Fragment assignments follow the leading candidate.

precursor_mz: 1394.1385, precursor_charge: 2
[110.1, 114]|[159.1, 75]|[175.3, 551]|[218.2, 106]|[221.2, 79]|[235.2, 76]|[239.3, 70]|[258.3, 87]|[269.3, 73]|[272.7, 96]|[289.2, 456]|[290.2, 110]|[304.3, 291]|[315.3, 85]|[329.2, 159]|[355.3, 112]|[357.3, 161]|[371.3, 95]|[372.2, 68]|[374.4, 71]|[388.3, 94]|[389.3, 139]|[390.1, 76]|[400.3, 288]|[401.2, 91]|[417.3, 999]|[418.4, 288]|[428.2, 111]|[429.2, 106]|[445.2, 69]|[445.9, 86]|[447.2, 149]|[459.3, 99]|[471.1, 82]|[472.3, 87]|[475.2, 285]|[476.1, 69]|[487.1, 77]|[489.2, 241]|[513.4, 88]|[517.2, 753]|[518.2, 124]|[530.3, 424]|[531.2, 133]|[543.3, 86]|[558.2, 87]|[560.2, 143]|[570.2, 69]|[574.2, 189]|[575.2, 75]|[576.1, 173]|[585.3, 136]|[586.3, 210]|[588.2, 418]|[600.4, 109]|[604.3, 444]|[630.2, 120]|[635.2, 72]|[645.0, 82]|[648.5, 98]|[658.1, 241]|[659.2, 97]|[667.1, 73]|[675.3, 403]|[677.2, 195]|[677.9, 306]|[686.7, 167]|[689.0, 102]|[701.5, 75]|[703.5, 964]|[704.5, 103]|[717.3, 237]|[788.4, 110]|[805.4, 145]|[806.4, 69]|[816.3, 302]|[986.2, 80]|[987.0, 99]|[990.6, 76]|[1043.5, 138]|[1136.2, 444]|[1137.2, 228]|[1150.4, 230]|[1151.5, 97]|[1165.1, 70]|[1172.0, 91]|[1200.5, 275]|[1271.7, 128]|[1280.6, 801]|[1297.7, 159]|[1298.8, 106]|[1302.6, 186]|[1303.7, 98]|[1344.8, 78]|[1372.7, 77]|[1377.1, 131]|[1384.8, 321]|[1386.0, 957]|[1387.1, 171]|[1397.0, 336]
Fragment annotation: 175.3 (y(1)), 304.3 (y(2)), 417.3 (y(3)), 530.3 (y(4)), 805.4 (y(6)), 990.6 (y(8)), 1297.7 (y(10)), 1384.8 (y(11)), 1136.2 (y(18)^2), 1344.8 (y(22)^2), 389.3 (b(3)), 517.2 (b(5)), 703.5 (b(6)), 816.3 (b(7)), 1302.6 (b(11)), 400.3 (y(3)-NH3), 513.4 (y(4)-NH3), 371.3 (b(3)-H2O), 428.2 (b(4)-H2O), 489.2 (a(5)), 788.4 (a(7) or y(6)-NH3), 110.1 (Imm-H), 159.1 (Imm-W), 401.2 (y(3)-NH3+i), 418.4 (y(3)+i), 518.2 (b(5)+i), 531.2 (y(4)+i), 704.5 (b(6)+i), 806.4 (y(6)+i), 1298.8 (y(10)+i), 1303.7 (b(11)+i)
Proposed peptides:
1. VEC(+57.02)GAWIGYEHTSFC(+57.02)GQQFILER, firm
Mods: carbamidomethylation on C3 and carbamidomethylation on C15
Matched intensity: 41%

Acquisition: Biological source: Mus musculus. Conditions of this sample: material: retina; genotype: RhoP23H/WT heterozygous; health: retinitis pigmentosa model (autosomal dominant). Proteolysis was carried out with trypsin. Data were collected with HCD fragmentation on Orbitrap Fusion Lumos. The fragment scans are low resolution (about ±0.5 m/z).